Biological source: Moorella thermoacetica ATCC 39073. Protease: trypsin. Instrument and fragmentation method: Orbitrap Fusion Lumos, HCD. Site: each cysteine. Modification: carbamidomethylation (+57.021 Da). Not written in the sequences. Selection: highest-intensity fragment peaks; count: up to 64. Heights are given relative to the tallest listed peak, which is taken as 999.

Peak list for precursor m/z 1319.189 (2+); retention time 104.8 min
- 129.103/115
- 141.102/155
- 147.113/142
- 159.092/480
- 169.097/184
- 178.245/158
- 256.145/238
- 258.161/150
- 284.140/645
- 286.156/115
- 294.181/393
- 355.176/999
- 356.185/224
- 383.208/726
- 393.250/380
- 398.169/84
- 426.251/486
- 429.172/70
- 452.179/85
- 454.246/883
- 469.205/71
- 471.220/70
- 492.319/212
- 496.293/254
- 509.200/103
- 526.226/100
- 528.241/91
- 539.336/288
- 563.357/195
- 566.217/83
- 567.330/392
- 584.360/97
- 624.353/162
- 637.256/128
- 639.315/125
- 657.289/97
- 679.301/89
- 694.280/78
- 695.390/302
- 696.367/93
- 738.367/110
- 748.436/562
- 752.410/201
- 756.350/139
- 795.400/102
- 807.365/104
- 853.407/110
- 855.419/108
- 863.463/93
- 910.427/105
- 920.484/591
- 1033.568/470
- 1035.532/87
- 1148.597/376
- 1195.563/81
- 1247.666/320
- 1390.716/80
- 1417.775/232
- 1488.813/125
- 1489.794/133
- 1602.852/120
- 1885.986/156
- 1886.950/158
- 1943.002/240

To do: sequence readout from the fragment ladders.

The precursor at m/z 1319.189 with charge 2+ has a neutral mass of 2636.363 Da.

Start at 19.018 (water plus a proton) and follow the y series from the C-terminus:
y1 147.113: +128.095 = K
y2 294.181: +147.068 = F
y3 393.250: +99.069 = V
y4 492.319: +99.069 = V
y5 563.357: +71.038 = A
y7 748.436: +185.079 = a gap consistent with A + N, or G + Q
y8 863.463: +115.027 = D
y9 920.484: +57.021 = G
y10 1033.568: +113.084 = L/I
y11 1148.597: +115.029 = D
y12 1247.666: +99.069 = V
y14 1417.775: +170.109 = a gap consistent with A + V, or G + L/I
y15 1488.813: +71.038 = A
y16 1602.852: +114.039 = N
y ion 1943.002: +340.150 = a gap of unknown composition
End of the y ladder to MH+: 694.37 = a gap of unknown composition

With a proton (1.007) as the starting point, the b ladder from the N-terminus reads:
b2 169.097: +168.090 = a gap consistent with A + P
b3 355.176: +186.079 = W
b4 454.246: +99.070 = V
b5 567.330: +113.084 = L/I
b6 695.390: +128.060 = Q
b7 752.410: +57.020 = G
b ion 1035.532: +283.122 = a gap consistent with P + W
b ion 1390.716: +355.184 = a gap of unknown composition
b ion 1489.794: +99.078 = V

From these steps alone: [168.090 Da]WVLQG[283.122 Da]NA[170.109 Da]VDLGD[185.079 Da]AVVFK. Leu and Ile weigh the same, so both are written L.

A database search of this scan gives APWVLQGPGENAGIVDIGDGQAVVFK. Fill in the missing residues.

Gap 168.090 -> AP (168.090)
Gap 283.122 -> PGE (283.117)
Gap 170.109 -> GI (170.106)
Gap 185.079 -> GQ (185.080)
The peptide's calculated mass is 2636.360 Da.

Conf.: secure, 99%
Peak annotations:
129.103	y1-H2O
141.102	a2
147.113	y1
159.092	immonium W
169.097	b2
256.145	int(PW-CO)
258.161	int(WV-CO)
284.140	int(PW)
286.156	int(WV)
294.181	y2
355.176	b3
383.208	int(PWV)
393.250	y3
398.169	int(PGEN)
426.251	a4
454.246	b4
469.205	int(PGENA)
492.319	y4
496.293	int(PWVL)
526.226	int(PGENAG)
539.336	a5
563.357	y5
567.330	b5
624.353	int(PWVLQ)
695.390	b6
748.436	y7
752.410	b7
863.463	y8
920.484	y9
1033.568	y10
1035.532	b10
1148.597	y11
1247.666	y12
1390.716	b14
1417.775	y14
1488.813	y15
1489.794	b15
1602.852	y16
1943.002	y20